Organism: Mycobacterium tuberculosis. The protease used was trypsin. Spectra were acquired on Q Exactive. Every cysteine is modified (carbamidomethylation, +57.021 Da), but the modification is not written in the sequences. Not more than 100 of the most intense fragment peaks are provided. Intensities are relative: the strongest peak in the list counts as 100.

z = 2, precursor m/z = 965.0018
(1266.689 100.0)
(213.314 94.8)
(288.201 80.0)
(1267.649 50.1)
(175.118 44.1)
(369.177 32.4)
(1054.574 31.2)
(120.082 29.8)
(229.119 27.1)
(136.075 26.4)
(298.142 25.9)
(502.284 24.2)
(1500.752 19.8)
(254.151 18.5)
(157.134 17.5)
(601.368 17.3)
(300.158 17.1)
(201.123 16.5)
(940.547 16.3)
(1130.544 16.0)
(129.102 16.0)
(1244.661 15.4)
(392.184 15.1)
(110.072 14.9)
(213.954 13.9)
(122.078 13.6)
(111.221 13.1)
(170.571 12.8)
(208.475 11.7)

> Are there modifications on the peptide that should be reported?
No reportable modification.

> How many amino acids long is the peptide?
Length: 17 residues.

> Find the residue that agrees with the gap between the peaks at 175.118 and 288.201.
The gap amounts to 113.083; the matching residue is leucine or isoleucine (L/I) at residue mass 113.084.

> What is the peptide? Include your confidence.
LDLSAYPDNPLEVVDIR
Probability: 0.99

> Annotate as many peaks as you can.
175.12  y1 +R
288.20  y2 +I
601.37  y5 +VVD
940.55  y8 +PLE
1054.57  y9 +N
1266.69  y11 +PD
1500.75  y13 +AY
229.12  b2 +LD
201.12  a2
136.08  imm(Y)

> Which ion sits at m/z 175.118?
Assignment for m/z 175.118: y1, i.e. the last residue (R), charge 1+.